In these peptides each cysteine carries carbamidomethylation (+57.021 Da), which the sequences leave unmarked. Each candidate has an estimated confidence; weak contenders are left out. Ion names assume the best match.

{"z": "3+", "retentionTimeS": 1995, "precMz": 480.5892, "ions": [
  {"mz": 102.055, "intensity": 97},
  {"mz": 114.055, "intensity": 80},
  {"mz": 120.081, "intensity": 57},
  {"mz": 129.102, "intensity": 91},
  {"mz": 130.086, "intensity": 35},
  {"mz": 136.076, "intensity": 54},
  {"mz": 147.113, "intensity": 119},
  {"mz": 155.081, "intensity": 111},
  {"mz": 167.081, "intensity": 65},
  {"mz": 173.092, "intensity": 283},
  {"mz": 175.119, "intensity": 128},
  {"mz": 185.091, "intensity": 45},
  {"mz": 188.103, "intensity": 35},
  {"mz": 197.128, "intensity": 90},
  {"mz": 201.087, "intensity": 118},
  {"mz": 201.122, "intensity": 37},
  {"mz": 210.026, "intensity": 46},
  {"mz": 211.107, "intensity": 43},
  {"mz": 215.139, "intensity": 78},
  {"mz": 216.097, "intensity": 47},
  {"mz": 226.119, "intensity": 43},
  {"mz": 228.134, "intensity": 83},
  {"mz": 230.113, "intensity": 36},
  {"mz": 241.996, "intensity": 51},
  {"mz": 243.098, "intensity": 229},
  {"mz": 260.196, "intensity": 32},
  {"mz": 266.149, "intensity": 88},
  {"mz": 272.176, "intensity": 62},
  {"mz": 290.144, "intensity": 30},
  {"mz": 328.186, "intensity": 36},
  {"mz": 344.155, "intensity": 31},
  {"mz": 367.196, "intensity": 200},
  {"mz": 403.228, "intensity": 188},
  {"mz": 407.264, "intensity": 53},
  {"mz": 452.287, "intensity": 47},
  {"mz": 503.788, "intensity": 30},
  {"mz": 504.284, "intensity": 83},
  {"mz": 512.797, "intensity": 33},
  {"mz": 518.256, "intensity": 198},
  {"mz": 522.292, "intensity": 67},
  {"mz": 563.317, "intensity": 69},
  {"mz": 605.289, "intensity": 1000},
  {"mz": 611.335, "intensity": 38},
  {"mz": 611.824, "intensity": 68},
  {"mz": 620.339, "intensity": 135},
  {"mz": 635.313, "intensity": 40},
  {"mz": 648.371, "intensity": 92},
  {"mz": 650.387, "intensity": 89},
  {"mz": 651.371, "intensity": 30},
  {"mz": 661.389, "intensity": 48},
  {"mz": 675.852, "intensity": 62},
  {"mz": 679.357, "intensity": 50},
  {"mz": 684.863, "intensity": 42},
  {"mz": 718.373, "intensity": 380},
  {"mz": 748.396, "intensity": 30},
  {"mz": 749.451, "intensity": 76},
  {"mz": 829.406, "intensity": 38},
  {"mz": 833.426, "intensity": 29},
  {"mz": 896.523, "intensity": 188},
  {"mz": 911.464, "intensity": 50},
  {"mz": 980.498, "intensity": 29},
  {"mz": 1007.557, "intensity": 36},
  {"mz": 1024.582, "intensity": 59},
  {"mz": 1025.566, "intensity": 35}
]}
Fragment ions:
y1 +K 147.113
y2 +L 260.196
y3 +F 407.264
y4 +D 522.292
y5 +K 650.387
y6 +V 749.451
y7 +F 896.523
y8 +Q 1024.582
y8++ 512.797
y9++ +T 563.317
y10++ +N 620.339
y11++ +E 684.863
b2 +AE 201.087
y1-H2O 129.102
y1-NH3 130.086
y4-H2O 504.284
y8-NH3 1007.557
y8-H2O++ 503.788
y10-H2O++ 611.335
y10-NH3++ 611.824
y11-H2O++ 675.852
a2 173.092
int(NTQ) 344.155
immonium E 102.055
immonium F 120.081
Putative peptide: AENTQFVKDFLK
Certainty: firm
Formula: C66H102N16O20; Theoretical neutral mass: 1438.7456 Da; Precursor mass error: +0.1 ppm; Share of listed intensity explained: 33%; Bond coverage: 11 of 11; Protein match: Heme oxygenase 2 (HMOX2, P30519); Location: 48-59; Taxon: Homo sapiens; Neutral mass: 1438.746 Da

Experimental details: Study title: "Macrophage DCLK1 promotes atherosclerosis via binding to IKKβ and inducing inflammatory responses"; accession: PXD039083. Organism(s): Homo sapiens. Sample details: strain: HEK293T; material: cell lysate immunoprecipitate; genotype: Flag-DCLK1 overexpression; extract: co-immunoprecipitation. The proteins underwent trypsin digestion. Precursors were fragmented using HCD; instrument: Q Exactive Plus.